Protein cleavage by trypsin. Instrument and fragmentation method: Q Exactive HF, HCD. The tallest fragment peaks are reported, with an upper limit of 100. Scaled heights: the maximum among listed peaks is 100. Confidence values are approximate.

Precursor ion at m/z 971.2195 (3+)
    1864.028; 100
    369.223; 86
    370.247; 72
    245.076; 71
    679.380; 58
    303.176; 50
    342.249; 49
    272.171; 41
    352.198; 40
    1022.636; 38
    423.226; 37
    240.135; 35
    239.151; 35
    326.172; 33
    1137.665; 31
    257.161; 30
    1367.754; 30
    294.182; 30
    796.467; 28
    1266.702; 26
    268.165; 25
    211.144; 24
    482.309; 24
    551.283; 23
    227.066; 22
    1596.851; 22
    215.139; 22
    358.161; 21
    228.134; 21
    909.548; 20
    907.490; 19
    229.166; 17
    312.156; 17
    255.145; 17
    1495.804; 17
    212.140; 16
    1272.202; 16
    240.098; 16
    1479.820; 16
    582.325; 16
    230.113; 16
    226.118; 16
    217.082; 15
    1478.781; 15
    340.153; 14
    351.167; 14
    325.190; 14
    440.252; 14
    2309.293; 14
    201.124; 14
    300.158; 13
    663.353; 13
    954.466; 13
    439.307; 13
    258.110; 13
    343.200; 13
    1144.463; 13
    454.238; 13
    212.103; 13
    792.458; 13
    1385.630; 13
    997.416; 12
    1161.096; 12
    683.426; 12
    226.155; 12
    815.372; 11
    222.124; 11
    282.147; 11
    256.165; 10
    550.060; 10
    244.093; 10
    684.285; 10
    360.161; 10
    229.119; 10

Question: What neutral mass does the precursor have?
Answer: In daltons, 2910.637, from (m/z − 1.00728) × 3.

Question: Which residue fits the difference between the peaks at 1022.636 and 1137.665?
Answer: gap=115.029; residue=aspartate (D); residue mass=115.027

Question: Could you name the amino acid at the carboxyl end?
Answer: The residue is arginine (R).

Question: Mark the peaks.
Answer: y2 = 272.171; y3 = 369.223; y4 = 482.309; y7 = 796.467; y8 = 909.548; y9 = 1022.636; y10 = 1137.665; y11 = 1266.702; y12 = 1367.754; y13 = 1495.804; y14 = 1596.851; y17 = 1864.028; b3 = 257.161; b4 = 370.247; b8 = 792.458; b24²⁺ = 1272.202; y2-NH3 = 255.145; y3-NH3 = 352.198; y13-NH3 = 1478.781; b3-H2O = 239.151; b3-NH3 = 240.135; a3 = 229.166; a4 = 342.249; int(SI) = 201.124; int(LP) = 211.144; int(TQ-H2O) = 212.103; int(LT) = 215.139; int(ED-CO) = 217.082; int(KP) = 226.155; int(ED-H2O) = 227.066; int(LN) = 228.134; int(VE) = 229.119; int(TQ) = 230.113; int(EQ-H2O) = 240.098; int(ED) = 245.076; int(EQ) = 258.110; int(PGL) = 268.165; int(PPV) = 294.182; int(PVE) = 326.172; int(LTQ) = 343.200; int(EDI) = 358.161; int(PPVE) = 423.226; int(PPVEQ) = 551.283; int(PVEQK) = 582.325; int(PPVEQK) = 679.380

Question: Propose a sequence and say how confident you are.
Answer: KGALPPVEQKPGLTQTEDILNSILPPR
How sure: 99%

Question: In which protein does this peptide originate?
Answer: 28 kDa inner dynein arm light chain, axonemal (IDA4, Q39604), residues 34 to 60 (shared; other genes: 1).

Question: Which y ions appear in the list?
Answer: y2, y3, y4, y7, y8, y9, y10, y11, y12, y13, y14 and y17.

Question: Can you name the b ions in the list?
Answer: b3, b4, b8 and b24.

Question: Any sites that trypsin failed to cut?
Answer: The number of missed sites is 1: after K1.